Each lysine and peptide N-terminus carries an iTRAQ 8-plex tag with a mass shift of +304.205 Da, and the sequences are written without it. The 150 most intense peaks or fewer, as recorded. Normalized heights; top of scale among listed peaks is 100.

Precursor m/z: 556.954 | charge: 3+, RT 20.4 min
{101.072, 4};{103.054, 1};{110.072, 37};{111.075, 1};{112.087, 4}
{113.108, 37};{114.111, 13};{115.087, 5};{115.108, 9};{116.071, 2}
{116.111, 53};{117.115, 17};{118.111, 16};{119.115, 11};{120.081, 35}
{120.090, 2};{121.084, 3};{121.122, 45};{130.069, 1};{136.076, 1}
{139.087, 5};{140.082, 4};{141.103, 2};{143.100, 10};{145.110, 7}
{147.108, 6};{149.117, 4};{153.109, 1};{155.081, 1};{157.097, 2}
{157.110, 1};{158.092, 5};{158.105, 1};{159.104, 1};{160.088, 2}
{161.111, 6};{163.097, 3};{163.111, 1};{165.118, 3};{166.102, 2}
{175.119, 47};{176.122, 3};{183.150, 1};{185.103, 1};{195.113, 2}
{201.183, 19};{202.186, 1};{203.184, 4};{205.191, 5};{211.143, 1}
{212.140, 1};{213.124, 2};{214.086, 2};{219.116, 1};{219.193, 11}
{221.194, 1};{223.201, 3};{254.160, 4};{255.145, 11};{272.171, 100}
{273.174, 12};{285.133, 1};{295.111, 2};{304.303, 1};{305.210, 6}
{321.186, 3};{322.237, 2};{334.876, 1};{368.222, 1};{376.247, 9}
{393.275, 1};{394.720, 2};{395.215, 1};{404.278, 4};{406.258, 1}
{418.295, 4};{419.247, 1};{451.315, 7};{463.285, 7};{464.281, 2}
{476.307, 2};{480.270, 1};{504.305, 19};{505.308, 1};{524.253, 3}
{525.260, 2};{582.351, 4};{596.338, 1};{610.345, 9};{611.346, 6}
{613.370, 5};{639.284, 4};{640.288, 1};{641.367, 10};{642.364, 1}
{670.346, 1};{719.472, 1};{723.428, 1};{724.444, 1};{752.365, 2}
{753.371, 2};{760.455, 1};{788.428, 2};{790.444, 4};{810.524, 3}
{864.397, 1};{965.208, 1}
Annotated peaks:
  175.119 y1+ +R
  272.171 y2+ +P
  376.247 b1+ +A
  504.305 b2+ +Q
  641.367 b3+ +H
  321.186 b3++
  788.428 b4+ +F
  394.720 b4++
  158.092 y1-NH3+
  254.160 y2-H2O+
  255.145 y2-NH3+
  670.346 y6-CH4SO+
  864.397 y7-NH3+
  476.307 a2+
  613.370 a3+
  285.133 int HF
  295.111 int FM(ox)
  101.072 imm. Q
  110.072 imm. H
  112.087 imm. R-NH3
  305.210 tag ion
  113.108 reporter ion
  114.111 reporter ion
  115.108 reporter ion
  116.111 reporter ion
  117.115 reporter ion
  118.111 reporter ion
  119.115 reporter ion
  121.122 reporter ion
  111.075 imm. H iso1
  176.122 y1+ iso1
  273.174 y2+ iso1
  505.308 b2+ iso1
Leading candidate: AQHFFM(ox)VTDPR - confident
Mods: oxidation on M6
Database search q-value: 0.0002
Protein: Sidoreflexin (A0A3Q1GE95)
Observed mass: 1667.840 Da
Order not fixed by the main ion series: F5-D9

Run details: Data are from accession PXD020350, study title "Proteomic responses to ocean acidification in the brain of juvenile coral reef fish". Species sampled: Acanthochromis polyacanthus. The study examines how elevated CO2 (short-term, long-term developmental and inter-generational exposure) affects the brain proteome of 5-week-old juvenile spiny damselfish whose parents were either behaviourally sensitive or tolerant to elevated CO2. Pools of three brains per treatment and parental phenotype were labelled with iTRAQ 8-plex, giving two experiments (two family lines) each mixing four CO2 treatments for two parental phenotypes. Conditions of this sample: material: whole brain; time: juvenile, 5 weeks old; extract: protein, tryptic peptides, SCX fractionated; mixed channels: control and elevated CO2 (short-term, long-term, inter-generational) for sensitive and tolerant parental phenotypes. The digesting enzyme was trypsin. MS instrument: Q Exactive HF.